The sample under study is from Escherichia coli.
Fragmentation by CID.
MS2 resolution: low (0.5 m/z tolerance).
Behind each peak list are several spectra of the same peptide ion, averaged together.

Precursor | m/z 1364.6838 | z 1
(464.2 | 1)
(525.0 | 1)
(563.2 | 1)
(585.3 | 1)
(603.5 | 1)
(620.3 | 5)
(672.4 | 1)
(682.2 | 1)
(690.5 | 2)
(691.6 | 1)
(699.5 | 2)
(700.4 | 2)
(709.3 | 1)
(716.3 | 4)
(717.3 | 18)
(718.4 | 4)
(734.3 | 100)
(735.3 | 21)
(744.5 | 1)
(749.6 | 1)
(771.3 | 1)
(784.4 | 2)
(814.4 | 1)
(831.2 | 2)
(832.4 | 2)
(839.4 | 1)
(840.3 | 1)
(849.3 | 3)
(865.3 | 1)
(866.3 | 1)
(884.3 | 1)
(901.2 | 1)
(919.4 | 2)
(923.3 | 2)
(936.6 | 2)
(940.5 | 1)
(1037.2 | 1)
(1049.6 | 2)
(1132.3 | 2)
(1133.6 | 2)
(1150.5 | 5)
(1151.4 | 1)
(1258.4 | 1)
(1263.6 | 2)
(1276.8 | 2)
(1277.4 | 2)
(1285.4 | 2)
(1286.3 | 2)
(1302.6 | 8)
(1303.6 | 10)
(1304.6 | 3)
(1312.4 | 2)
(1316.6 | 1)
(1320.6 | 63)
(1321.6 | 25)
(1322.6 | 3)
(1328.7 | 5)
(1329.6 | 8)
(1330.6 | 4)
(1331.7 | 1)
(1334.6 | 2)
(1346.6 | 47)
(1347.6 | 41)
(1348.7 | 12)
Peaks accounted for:
y(6)	620.3
a(7) or y(7)-NH3	717.3
y(7)	734.3
y(7) iso1	735.3
y(8)	849.3
y(11)	1150.5
y(11) iso1	1151.4
p-H2O	1346.6
Best hit: TLTISDNGVGMTR [confident]
Modified residues: none
Formula: C55H97N17O21S
Protein's organism: Escherichia coli